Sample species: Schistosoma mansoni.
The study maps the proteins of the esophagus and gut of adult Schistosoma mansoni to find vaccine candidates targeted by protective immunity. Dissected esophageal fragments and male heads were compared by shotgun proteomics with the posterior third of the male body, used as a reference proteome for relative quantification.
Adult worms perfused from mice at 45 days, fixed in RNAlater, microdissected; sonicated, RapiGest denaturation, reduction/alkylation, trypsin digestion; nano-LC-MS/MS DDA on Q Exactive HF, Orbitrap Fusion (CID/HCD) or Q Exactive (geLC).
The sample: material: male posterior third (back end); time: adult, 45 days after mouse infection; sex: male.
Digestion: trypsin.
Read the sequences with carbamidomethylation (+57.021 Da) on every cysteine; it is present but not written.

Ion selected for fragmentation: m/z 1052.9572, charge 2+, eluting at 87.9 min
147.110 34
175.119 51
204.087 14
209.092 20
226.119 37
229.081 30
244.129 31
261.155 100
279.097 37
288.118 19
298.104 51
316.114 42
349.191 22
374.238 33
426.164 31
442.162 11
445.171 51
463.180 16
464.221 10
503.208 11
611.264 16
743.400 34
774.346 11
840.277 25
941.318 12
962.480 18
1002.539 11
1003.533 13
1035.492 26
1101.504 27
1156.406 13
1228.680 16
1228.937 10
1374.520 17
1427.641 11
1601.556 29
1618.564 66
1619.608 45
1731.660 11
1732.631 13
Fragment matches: 147.110 (y1), 261.155 (y2), 374.238 (y3), 1427.641 (y12), 229.081 (b2), 316.114 (b3), 463.180 (b4), 1374.520 (b12), 1618.564 (b14), 1731.660 (b15), 244.129 (y2-NH3), 298.104 (b3-H2O), 445.171 (b4-H2O), 1601.556 (b14-NH3), 288.118 (a3)
First choice: [Acetyl]-ADSFNTTHNNDDEDLINK
ID confidence: 0.99
Chemical formula: C86H129N25O37
Calculated monoisotopic mass: 2103.8981 Da
Mass error: +0.8 ppm
Explained intensity: 50%
Backbone bonds with an ion: 9 of 17
Protein match: Putative rhoptry associated membrane antigen (A0A3Q0KHA7)
Precursor neutral mass: 2103.900 Da